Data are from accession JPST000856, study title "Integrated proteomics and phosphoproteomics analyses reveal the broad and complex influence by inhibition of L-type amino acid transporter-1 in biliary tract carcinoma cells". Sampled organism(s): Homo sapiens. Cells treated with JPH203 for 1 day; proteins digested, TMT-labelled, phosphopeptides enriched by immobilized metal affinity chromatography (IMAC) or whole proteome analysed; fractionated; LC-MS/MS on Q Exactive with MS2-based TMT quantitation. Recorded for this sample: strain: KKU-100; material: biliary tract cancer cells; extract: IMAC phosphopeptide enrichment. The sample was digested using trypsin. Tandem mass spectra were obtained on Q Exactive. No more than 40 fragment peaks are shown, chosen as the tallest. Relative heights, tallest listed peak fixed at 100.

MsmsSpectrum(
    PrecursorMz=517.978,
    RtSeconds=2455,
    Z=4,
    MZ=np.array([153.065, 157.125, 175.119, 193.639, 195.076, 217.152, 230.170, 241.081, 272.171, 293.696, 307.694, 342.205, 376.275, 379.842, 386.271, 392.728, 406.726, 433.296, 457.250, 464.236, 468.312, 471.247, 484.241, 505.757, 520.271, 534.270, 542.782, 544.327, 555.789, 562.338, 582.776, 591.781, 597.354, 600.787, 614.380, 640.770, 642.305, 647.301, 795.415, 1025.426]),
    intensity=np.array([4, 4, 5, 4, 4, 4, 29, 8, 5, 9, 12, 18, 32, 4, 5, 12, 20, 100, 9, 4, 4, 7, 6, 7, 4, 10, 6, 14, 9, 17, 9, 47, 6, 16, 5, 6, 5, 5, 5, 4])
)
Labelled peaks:
b1^2	193.639
y2^2	217.152
cleaved tag	230.170
b3^2	307.694
b4-98^2	342.205
y1	376.275
b1	386.271
b5-98^2	406.726
y2	433.296
b2-17	468.312
b6-98^2	471.247
y3-18	544.327
y3	562.338
b3-17	597.354
b3	614.380
b9-98^2	640.770
Call: [TMT6plex]-RVES[Phospho]EES[Phospho]GDEEGK[TMT6plex]
Match probability: 99%
Close rivals: none in contention
Mods: a TMT 6/10/11-plex tag on the N-terminus, phosphorylation on S4, phosphorylation on S7 and a TMT 6/10/11-plex tag on K13; Formula: C72[13C]8H133N19[15N]2O38P2; Bond coverage: 5 of 12; Protein match: Protein phosphatase 1 regulatory subunit 7 (PPP1R7, Q15435); Residues: 21-33; Organism: Homo sapiens; Order taken from the database: V2-E3, S4-E10